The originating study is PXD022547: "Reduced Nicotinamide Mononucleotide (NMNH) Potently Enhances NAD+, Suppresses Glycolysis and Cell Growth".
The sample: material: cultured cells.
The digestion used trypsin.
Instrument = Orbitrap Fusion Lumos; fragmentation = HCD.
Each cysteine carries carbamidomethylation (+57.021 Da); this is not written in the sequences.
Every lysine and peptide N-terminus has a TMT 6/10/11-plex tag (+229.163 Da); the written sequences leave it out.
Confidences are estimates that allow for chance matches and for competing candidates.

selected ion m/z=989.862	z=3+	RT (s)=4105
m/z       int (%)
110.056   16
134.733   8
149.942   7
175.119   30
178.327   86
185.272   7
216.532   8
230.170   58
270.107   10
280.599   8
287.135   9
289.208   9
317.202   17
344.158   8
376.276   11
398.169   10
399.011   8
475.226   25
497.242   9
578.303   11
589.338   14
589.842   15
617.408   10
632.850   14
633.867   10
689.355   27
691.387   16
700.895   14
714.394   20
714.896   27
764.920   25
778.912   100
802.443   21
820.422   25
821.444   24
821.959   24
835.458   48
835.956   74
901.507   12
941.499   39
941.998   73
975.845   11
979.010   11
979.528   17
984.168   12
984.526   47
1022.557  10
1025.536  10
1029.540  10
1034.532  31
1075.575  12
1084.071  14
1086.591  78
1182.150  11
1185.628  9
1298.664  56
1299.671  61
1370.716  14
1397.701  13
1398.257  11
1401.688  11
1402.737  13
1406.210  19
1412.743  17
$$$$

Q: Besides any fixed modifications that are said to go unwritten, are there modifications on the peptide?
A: None.

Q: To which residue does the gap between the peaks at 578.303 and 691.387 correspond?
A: The gap comes to 113.084. The residue that fits is leucine or isoleucine (L/I), residue mass 113.084.

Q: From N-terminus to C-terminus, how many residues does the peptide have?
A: 23 amino acid residues.

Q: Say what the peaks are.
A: 778.912 b10 2+, 1086.591 y10, 835.956 b11 2+ iso1, 941.998 b13 2+ iso1, 1299.671 y12 iso1, 230.170 intact tag, 1298.664 y12, 835.458 b11 2+, 941.499 b13 2+, 175.119 y1, 714.896 b9 2+ iso1, 689.355 y6, 475.226 y4, 820.422 b6, 802.443 y7, 714.394 b9 2+, 317.202 b1, 691.387 b5, 589.842 b7 2+ iso1, 632.850 b8 2+, 589.338 b7 2+, 984.168 precursor-NH3 3+, 901.507 y8, 578.303 b4, 398.169 internal PDGQ, 1025.536 b15-NH3 2+, 270.107 internal PDG, 289.208 a1, 287.135 y2-NH3

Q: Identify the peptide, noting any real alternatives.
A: SSSSLEKSYELPDGQVITIGNER
Confidence: firm, 99%

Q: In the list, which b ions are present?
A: b1, b4, b5, b6, b7, b8, b9, b10, b11 and b13.

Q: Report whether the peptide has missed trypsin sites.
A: The missed-cleavage count is 1, with no cut after K7.

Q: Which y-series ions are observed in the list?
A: y1, y4, y6, y7, y8, y10 and y12.